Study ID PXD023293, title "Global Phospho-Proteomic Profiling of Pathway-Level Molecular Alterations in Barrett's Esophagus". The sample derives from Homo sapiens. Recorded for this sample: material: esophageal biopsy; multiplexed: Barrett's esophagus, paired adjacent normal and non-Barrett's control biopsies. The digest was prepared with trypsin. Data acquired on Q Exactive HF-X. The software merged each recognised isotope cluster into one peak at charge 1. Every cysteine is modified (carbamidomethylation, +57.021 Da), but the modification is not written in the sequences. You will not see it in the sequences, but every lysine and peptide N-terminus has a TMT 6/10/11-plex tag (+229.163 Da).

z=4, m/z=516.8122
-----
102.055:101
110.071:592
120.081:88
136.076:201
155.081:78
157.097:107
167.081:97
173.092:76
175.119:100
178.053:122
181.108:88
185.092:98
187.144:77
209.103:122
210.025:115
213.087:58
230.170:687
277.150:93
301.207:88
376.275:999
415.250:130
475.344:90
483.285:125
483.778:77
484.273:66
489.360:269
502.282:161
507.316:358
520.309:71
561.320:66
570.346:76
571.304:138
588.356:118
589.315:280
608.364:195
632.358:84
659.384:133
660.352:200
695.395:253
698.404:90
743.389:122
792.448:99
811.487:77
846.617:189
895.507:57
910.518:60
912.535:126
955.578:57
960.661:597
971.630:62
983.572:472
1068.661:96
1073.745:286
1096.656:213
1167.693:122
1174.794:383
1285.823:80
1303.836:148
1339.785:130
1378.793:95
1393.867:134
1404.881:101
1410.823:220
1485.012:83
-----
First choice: ANSSATETINKLK, high
Modifications: only the fixed ones
Formula: C81[13C]12H161N20[15N]3O28
Calculated monoisotopic mass: 2063.2195 Da
Error: +0.1 ppm
Bond coverage: 12 of 12
Protein: Desmoplakin (DSP, P15924)
Peak labels: 376.275 y1, 489.360 y2, 846.617 y3, 960.661 y4, 1073.745 y5, 1174.794 y6, 1303.836 y7, 1404.881 y8, 301.207 b1, 415.250 b2, 502.282 b3, 589.315 b4, 660.352 b5, 1285.823 y7-18, 484.273 b3-18, 571.304 b4-18, 743.389 b6-18, 561.320 a4, 632.358 a5, 102.055 immonium E, 230.170 tag ion